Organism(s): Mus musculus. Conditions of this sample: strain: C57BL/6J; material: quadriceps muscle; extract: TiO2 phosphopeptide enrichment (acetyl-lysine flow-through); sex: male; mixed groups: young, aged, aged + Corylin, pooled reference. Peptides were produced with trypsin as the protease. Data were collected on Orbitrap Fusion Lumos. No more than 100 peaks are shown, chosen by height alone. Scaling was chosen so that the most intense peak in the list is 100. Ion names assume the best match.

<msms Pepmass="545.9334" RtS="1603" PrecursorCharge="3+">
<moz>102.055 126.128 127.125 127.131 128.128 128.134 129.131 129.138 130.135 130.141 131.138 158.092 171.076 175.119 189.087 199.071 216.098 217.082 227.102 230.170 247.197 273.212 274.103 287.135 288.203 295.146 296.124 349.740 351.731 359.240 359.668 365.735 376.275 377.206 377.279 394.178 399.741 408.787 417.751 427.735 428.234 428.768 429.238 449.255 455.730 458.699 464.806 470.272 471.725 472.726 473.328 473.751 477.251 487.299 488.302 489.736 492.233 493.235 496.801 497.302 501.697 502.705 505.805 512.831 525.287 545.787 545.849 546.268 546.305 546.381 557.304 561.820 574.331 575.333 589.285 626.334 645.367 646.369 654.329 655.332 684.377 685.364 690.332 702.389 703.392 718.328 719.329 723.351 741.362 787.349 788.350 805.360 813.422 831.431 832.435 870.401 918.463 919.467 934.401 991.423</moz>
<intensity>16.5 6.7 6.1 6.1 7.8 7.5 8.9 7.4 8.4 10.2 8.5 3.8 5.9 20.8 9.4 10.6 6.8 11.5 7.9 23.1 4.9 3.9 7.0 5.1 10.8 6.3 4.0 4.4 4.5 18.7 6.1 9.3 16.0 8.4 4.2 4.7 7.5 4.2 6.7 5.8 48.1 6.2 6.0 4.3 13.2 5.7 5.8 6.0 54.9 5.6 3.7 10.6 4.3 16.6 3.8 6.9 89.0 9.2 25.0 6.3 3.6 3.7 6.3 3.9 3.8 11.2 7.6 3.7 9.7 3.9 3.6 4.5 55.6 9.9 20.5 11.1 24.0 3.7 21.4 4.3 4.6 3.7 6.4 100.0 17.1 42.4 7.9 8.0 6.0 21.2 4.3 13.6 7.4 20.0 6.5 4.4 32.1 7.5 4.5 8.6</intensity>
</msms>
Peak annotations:
y1 +R 175.119
y2 +L 288.203
y3 +A 359.240
y4 +Q 487.299
y5 +S 574.331
y6 +A 645.367
y7 +G 702.389
y8 +E 831.431
y9 +S 918.463
b1 +(tmt)-M(ox) 377.206
b2 +D 492.233
b3 +P 589.285
b4 +E 718.328
b5 +S 805.360
b6 +E 934.401
b7 +G 991.423
y1-NH3 158.092
y4-NH3 470.272
y5-NH3 557.304
y7-H2O 684.377
y7-NH3 685.364
y8-H2O 813.422
b2-CH4SO 428.234
b3-CH4SO 525.287
b4-CH4SO 654.329
b5-CH4SO 741.362
b5-H2O 787.349
b6-CH4SO 870.401
a4 690.332
int(ES-CO) 189.087
int(ES-H2O) 199.071
int(SQ) 216.098
int(ES) 217.082
int(PE) 227.102
int(SEG) 274.103
int(ASQ) 287.135
imm. E 102.055
intact tag 230.170
reporter ion 126.128
reporter ion 127.125
reporter ion 127.131
reporter ion 128.128
reporter ion 128.134
reporter ion 129.131
reporter ion 129.138
reporter ion 130.135
reporter ion 130.141
reporter ion 131.138
b2-CH4SO isotope 429.238
y4 isotope 488.302
b2 isotope 493.235
y5 isotope 575.333
y6 isotope 646.369
b4-CH4SO isotope 655.332
y7 isotope 703.392
b4 isotope 719.329
b5-H2O isotope 788.350
y8 isotope 832.435
y9 isotope 919.467
Potential peptides:
#1 (tmt)-M(ox)DPESEGASQALR - very high
Matched intensity: 73%
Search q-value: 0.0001
From protein: Pre-B-cell leukemia transcription factor-interacting protein 1 (Pbxip1, Q3TVI8)
Protein positions: 30-42
Organism: Mus musculus
Observed mass: 1634.778 Da